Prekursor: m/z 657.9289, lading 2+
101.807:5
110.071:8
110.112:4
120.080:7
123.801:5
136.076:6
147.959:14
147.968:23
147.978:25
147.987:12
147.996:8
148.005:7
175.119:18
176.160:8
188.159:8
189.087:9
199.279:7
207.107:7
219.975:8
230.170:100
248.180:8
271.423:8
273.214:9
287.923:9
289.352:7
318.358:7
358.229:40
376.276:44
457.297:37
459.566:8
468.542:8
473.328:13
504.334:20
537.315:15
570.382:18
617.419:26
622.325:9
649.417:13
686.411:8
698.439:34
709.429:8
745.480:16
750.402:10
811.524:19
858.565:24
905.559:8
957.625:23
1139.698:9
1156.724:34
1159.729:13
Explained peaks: 376.276 y1; 504.334 y2; 617.419 y3; 745.480 y4; 858.565 y5; 957.625 y6; 358.229 b1; 457.297 b2; 570.382 b3; 698.439 b4; 811.524 b5; 649.417 parent-17^2+; 230.170 cleaved tag
Leading candidate: [TMT6plex]-QVLQIQK[TMT6plex]
Est. probability: 99%
Lower-ranked matches: none found
Explained intensity: 52%; Cleavages seen: 6 of 6; Observed mass: 1313.843 Da; Stretches of unproven order: none

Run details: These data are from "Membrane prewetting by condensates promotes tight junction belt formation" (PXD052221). Organism of origin: Canis lupus familiaris. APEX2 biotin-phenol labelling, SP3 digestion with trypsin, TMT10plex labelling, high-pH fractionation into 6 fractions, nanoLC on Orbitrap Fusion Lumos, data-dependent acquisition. Experimental condition: strain: MDCK-II. Digestion of the proteins employed trypsin. The measurements were made on Orbitrap Fusion Lumos.